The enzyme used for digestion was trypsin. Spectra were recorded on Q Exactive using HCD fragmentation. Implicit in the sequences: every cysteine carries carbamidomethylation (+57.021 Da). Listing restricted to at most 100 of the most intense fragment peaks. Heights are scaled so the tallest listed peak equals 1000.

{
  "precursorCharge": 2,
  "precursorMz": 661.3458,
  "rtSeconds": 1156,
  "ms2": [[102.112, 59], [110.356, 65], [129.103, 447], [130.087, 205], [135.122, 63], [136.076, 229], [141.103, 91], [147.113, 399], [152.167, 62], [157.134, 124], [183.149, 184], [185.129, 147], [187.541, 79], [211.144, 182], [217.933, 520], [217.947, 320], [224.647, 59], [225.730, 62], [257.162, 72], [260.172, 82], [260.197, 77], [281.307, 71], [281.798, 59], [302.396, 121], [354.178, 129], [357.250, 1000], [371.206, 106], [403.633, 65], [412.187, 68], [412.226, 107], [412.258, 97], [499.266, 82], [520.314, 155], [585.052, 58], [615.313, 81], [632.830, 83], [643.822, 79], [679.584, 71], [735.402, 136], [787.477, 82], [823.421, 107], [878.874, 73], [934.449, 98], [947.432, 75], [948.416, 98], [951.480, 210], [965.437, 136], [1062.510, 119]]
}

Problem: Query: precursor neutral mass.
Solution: 1320.677 Da, from (m/z − 1.00728) × 2.

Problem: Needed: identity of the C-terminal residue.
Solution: It is lysine (K).

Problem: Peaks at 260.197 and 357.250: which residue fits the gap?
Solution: Gap of 97.053 observed, consistent with residue mass 97.053 for proline (P).

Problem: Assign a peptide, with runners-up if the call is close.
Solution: K(+114.04)QQDSTYPIK
Probability: 90%
Close rivals: none in contention

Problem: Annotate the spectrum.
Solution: y1-H2O (129.103), y1-NH3 (130.087), Imm-Y (136.076), y1 (147.113), internal PI-CO (183.149), internal PI (211.144), y2 (260.197), b2-NH3 (354.178), y3 (357.250), b2 (371.206), b3 (499.266), y4 (520.314), y7 (823.421), y8-NH3 (934.449), b7-H2O (947.432), b7-NH3 (948.416), y8 (951.480), b7 (965.437), y9-NH3 (1062.510)

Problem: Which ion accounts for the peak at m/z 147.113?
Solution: m/z 147.113 is labelled y1, which refers to the last residue (K), charge 1+.